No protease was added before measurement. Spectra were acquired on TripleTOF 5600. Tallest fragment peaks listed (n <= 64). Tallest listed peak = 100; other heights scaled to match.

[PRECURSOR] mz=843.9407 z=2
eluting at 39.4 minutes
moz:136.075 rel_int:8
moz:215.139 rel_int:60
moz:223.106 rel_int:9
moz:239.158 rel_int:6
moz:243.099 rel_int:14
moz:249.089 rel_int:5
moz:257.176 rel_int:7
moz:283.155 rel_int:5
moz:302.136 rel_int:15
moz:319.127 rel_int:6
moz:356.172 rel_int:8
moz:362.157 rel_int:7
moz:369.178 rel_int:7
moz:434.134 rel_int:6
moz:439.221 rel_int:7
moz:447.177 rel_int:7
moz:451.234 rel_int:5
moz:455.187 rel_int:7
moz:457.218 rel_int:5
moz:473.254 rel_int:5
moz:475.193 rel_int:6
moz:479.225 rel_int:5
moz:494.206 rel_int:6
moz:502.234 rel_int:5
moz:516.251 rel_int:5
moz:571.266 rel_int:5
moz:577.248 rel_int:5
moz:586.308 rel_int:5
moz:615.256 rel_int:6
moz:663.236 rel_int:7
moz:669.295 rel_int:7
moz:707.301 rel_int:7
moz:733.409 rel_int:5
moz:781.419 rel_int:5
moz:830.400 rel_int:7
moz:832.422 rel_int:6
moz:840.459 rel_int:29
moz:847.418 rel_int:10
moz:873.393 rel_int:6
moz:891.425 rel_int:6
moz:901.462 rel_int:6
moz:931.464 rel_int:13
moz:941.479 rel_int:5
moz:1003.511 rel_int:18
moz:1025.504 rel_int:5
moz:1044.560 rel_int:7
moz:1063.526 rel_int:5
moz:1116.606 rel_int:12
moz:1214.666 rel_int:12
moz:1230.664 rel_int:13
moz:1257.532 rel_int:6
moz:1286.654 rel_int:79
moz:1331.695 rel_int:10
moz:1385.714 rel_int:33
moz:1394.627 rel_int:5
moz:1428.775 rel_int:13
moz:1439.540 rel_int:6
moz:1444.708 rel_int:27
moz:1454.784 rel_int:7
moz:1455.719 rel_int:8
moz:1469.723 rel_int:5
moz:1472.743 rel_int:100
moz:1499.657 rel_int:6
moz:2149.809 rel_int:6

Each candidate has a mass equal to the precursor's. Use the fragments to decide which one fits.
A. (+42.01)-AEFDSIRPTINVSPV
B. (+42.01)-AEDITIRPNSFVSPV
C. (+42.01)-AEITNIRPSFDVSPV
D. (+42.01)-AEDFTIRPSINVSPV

C - (+42.01)-AEITNIRPSFDVSPV.

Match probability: 0.99
Interpreted peaks:
215.139,y2
243.099,b2
302.136,internal-DVS
356.172,b3
439.221,b4-H2O
457.218,b4
516.251,y5
571.266,b5
586.308,b10++
840.459,b7
847.418,y8
1003.511,y9
1116.606,y10
1230.664,y11
1286.654,b11
1331.695,y12
1385.714,b12
1455.719,b13-NH3
1472.743,b13